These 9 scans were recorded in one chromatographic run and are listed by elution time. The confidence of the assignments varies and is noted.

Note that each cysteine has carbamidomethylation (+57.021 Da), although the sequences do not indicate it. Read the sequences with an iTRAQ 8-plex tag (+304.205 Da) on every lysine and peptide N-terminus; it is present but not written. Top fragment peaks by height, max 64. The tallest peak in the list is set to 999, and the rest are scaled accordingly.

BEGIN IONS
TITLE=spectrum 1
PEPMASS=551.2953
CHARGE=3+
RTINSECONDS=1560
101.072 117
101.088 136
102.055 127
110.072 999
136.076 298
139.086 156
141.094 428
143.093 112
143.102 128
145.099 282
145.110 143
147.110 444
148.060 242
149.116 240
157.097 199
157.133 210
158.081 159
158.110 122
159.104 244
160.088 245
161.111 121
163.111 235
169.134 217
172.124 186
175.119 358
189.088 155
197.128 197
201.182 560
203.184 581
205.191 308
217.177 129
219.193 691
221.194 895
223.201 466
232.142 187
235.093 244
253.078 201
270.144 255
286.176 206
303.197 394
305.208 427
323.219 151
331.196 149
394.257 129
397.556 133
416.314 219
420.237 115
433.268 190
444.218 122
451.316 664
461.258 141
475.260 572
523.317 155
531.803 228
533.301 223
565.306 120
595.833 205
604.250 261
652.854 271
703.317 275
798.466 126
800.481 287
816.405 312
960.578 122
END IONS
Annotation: y1 148.060 | y2 235.093 | b1 433.268 | b5++ 475.260 | b6++ 531.803 | b7++ 595.833 | b8++ 652.854 | Imm-Q 101.072 | Imm-E 102.055 | Imm-H 110.072
First choice: QHIEHLQNISE
Match probability: 85%
Bond coverage: 7 of 10; Protein match: Beta-thymosin 3 (C7M84_021315, A0A423U8V3); Neutral mass: 1650.864 Da

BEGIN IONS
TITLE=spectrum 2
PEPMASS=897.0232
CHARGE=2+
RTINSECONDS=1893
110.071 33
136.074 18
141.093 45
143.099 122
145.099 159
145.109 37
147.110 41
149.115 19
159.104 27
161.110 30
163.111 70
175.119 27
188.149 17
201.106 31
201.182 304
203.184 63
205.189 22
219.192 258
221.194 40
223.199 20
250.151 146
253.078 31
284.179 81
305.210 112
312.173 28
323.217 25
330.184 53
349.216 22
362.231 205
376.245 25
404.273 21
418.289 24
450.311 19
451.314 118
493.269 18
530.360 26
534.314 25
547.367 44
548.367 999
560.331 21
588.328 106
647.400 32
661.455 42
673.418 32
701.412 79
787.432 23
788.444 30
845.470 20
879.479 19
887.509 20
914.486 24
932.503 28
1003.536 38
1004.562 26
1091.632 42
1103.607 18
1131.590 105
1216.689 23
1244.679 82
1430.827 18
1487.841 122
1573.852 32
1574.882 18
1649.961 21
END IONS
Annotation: y1 451.314 | y2 548.367 | y3 661.455 | y8 1091.632 | y11 1430.827 | b1 362.231 | b3 588.328 | b4 701.412 | b5 788.444 | b6 845.470 | b7 932.503 | b8 1003.536 | b9 1131.590 | b10 1244.679 | y2-H2O 530.360 | b7-H2O 914.486 | a3 560.331 | a4 673.418 | a10 1216.689 | prec-H2O++ 887.509 | whole tag 305.210
First choice: GPEISGSAQLPK at M+1
Match probability: 99%
Bond coverage: 10 of 11; Neutral mass: 1792.032 Da (M+1 peak)

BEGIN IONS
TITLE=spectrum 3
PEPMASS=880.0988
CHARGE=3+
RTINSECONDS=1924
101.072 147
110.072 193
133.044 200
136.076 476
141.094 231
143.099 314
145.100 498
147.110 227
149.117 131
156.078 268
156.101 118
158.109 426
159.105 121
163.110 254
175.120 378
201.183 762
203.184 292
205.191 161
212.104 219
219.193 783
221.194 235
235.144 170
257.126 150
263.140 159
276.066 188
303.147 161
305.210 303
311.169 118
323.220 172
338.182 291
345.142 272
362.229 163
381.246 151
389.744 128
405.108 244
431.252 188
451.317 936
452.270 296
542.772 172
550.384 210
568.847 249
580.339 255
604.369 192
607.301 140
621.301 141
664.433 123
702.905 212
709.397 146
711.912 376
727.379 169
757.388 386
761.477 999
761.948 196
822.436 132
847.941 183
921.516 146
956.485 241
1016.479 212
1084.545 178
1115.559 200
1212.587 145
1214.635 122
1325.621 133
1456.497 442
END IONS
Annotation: y1 451.317 | y2 550.384 | y3 664.433 | y4 761.477 | y4++ 381.246 | y5 921.516 | y8 1325.621 | b2 580.339 | b3 727.379 | b5 956.485 | b6 1084.545 | b7 1212.587 | internal-CDE 405.108 | Imm-Q 101.072 | Imm-C(cam) 133.044
First choice: FQM[Oxidation]TQQQVCDECPNVK at M+2
Match probability: 99%
Bond coverage: 11 of 15; Protein match: J domain-containing protein (C7M84_023346, A0A423U424); Neutral mass: 2637.275 Da (M+2 peak)

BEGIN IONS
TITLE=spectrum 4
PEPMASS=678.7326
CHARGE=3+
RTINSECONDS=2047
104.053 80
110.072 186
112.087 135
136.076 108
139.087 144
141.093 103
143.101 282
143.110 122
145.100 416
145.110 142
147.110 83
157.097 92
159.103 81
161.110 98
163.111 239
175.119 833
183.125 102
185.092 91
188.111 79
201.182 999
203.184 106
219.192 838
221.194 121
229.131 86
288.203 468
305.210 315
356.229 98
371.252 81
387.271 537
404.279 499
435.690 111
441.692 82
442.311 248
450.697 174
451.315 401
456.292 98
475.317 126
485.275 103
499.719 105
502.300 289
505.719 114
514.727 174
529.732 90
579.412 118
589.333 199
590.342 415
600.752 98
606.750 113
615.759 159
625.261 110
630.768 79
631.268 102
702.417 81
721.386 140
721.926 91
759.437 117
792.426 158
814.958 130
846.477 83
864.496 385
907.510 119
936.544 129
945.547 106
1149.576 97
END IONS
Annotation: y1 451.315 | y2++ 442.311 | y7++ 721.926 | y9++ 814.958 | b1 404.279 | b2 475.317 | b3 590.342 | b4 721.386 | b5 792.426 | b8 1149.576 | Imm-M 104.053 | whole tag 305.210
First choice: VADMALEDKK at M+2
Match probability: 99%
Bond coverage: 7 of 9; Protein match: Ubiquitin-like-conjugating enzyme ATG3 (A0A4D6DLU7); Neutral mass: 2033.176 Da (M+2 peak)

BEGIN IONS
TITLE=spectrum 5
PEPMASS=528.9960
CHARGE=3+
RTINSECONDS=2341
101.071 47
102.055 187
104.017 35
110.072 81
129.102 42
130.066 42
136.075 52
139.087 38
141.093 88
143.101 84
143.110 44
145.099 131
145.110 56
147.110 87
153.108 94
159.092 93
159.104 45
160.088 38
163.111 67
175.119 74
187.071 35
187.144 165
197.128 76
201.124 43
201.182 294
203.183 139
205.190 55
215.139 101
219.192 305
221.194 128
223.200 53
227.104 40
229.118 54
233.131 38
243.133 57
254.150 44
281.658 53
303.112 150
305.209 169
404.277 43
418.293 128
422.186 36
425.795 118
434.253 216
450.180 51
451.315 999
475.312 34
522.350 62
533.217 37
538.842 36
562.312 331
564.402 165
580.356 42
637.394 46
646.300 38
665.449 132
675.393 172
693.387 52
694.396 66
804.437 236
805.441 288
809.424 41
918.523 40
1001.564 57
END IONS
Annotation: y1 451.315 | y2 564.402 | y3 665.449 | b1 434.253 | b2 562.312 | b3 675.393 | b4 804.437 | Imm-Q 101.071 | Imm-E 102.055 | b4 isotope 805.441
First choice: EQLEITIK at M+3
Match probability: 99%
Bond coverage: 7 of 7; Neutral mass: 1583.966 Da (M+3 peak)

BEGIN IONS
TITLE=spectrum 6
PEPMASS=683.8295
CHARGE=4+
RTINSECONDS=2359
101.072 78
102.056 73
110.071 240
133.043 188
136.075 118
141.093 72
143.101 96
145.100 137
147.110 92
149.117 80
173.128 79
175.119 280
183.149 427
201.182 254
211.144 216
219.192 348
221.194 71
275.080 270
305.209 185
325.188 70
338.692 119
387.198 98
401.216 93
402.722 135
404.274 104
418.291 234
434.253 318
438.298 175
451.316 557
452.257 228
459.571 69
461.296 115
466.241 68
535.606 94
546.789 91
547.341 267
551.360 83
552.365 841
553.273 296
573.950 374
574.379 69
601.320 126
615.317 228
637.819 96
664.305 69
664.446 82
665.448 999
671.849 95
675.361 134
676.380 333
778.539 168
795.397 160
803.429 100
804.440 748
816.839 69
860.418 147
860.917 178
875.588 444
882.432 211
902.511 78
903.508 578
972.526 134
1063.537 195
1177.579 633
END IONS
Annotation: y1 175.119 | y3 466.241 | b1 404.274 | b2 461.296 | b3 574.379 | b7++ 546.789 | b8++ 615.317 | b9+++ 459.571 | b11+++ 535.606 | b12++ 860.418 | b12+++ 573.950 | Imm-Q 101.072 | Imm-E 102.056 | Imm-H 110.071 | Imm-Y 136.075 | whole tag 305.209 | b12++ isotope 860.917
First choice: VGIHEHDHFLDDM[Oxidation]SLEAYQR
Match probability: 60%
Neutral mass: 2731.289 Da

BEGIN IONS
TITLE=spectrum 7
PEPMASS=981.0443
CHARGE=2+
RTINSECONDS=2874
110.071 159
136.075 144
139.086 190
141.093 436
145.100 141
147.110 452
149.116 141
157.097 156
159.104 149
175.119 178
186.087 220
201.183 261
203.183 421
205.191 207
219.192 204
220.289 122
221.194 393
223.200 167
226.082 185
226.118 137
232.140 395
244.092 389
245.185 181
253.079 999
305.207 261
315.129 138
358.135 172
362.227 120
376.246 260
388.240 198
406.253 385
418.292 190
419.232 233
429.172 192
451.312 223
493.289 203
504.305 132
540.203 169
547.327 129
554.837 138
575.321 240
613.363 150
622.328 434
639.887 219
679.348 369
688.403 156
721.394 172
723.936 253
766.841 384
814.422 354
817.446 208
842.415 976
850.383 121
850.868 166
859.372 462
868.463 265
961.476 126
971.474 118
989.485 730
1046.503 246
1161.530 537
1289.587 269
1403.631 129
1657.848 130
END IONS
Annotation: y1 175.119 | y2 232.140 | b1 376.246 | b2 504.305
First choice: AQQLQVEGFPLVN[Deamidated]GR
Match probability: 15%
Next best: RWVWEVVQGERGR (10%)
Neutral mass: 1960.074 Da

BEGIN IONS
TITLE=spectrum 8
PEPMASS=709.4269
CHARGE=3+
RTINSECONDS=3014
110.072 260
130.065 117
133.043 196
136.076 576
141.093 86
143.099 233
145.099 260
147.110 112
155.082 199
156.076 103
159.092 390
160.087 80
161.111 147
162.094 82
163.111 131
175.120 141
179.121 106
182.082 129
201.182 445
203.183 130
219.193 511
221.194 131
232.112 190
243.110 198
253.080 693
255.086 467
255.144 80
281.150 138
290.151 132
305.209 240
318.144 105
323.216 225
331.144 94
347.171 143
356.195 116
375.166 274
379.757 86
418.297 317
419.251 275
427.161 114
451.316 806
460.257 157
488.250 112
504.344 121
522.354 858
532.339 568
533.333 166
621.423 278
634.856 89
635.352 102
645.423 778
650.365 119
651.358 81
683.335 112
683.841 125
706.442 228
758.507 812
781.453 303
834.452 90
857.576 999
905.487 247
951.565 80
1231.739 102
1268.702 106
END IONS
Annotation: y1 451.316 | y2 522.354 | y3 621.423 | y4 781.453 | y6 951.565 | y9 1268.702 | y9++ 634.856 | b1 419.251 | b2 532.339 | b3 645.423 | b4 758.507 | b5 857.576 | b9 1231.739 | a2 504.344 | internal-PG 155.082 | internal-PGY 318.144 | internal-GLC 331.144 | internal-PGYG 375.166 | internal-PGYGL 488.250 | Imm-C(cam) 133.043 | Imm-Y 136.076 | y9++ isotope 635.352
First choice: NIIIVPGYGLCVAK at M+1
Match probability: 99%
Bond coverage: 11 of 13; Neutral mass: 2125.259 Da (M+1 peak)

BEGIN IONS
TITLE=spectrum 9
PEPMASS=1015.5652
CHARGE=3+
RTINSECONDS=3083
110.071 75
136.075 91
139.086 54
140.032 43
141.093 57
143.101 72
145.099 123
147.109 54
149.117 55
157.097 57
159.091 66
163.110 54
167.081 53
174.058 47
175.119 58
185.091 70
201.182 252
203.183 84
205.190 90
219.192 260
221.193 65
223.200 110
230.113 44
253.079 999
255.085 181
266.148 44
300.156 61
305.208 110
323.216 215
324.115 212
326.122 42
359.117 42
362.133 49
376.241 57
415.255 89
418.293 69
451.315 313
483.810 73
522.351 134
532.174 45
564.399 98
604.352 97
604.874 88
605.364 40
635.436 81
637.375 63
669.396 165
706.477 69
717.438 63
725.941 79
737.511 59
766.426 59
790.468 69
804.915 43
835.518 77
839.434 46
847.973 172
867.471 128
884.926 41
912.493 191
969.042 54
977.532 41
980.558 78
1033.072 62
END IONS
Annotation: y1 451.315 | y2 522.351 | y3 637.375 | y4 766.426 | y5 867.471 | y6 980.558 | b1 737.511 | b3++ 483.810 | b5++ 604.874 | b6++ 669.396 | b7++ 725.941 | b8++ 790.468 | b9++ 847.973 | b10++ 912.493 | b11++ 969.042 | b12++ 1033.072 | b7-NH3++ 717.438
First choice: KTQIEELEDELQLTEDAK
Match probability: 99%
Bond coverage: 15 of 17; Protein match: Putative myosin heavy chain, non-muscle-like (C7M84_023302, A0A3R7MQU7); Neutral mass: 3043.674 Da

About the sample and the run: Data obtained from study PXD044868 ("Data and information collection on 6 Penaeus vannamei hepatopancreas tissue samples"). The biological material was derived from Penaeus vannamei. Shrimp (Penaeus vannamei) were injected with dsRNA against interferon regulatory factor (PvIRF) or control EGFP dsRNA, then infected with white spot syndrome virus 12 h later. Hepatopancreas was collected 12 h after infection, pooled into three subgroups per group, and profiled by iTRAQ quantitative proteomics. Conditions of this sample: material: hepatopancreas; treatment: white spot syndrome virus infection; time: 12 h post infection. Peptides were produced with trypsin as the protease. Instrument for these spectra: Q Exactive HF.